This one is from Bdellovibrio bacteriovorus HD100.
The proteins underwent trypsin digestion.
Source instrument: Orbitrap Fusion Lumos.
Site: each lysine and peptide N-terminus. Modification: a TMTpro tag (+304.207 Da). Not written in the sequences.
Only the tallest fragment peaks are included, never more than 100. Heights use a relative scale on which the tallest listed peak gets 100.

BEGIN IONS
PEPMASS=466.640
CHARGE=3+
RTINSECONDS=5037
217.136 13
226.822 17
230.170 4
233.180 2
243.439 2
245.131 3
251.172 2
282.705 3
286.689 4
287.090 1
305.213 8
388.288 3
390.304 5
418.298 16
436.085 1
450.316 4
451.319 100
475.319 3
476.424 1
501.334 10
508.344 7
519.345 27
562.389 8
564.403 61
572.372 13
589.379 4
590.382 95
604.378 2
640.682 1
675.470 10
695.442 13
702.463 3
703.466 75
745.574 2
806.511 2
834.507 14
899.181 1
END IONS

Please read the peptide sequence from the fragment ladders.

Precursor record: m/z 466.640 | charge 3+ | neutral mass 1396.898 Da.

With water plus a proton (19.018) as the starting point, the y ladder from the C-terminus reads:
y1 451.319: +432.301 = K(+304.21)
y2 564.403: +113.084 = L/I
y3 695.442: +131.039 = M
The last y ion falls 702.46 short of MH+, which corresponds to a gap that this step does not resolve

Series: b; read from: N-terminus; start: a proton (1.007):
b1 418.298: +417.291 = L/I with the terminal +304.21
b2 519.345: +101.047 = T
b3 590.382: +71.037 = A
b4 703.466: +113.084 = L/I
b5 834.507: +131.041 = M
From the last b ion to the whole peptide (MH+ - H2O): 545.39 = possibly K(+304.21) + L/I (order not shown)

The assignment is LTALMLK, and calculation gives its mass as 1396.897 Da. Telling L from I takes more than these masses.

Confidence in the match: confident
Labelled peaks:
- internal LM-CO, 217.136
- internal LM, 245.131
- y_2(2+), 282.705
- whole tag, 305.213
- a_1, 390.304
- b_1, 418.298
- y_1, 451.319
- b_2-H2O, 501.334
- b_2, 519.345
- a_3, 562.389
- y_2, 564.403
- b_3-H2O, 572.372
- b_3, 590.382
- a_4, 675.470
- y_3, 695.442
- b_4, 703.466
- a_5, 806.511
- b_5, 834.507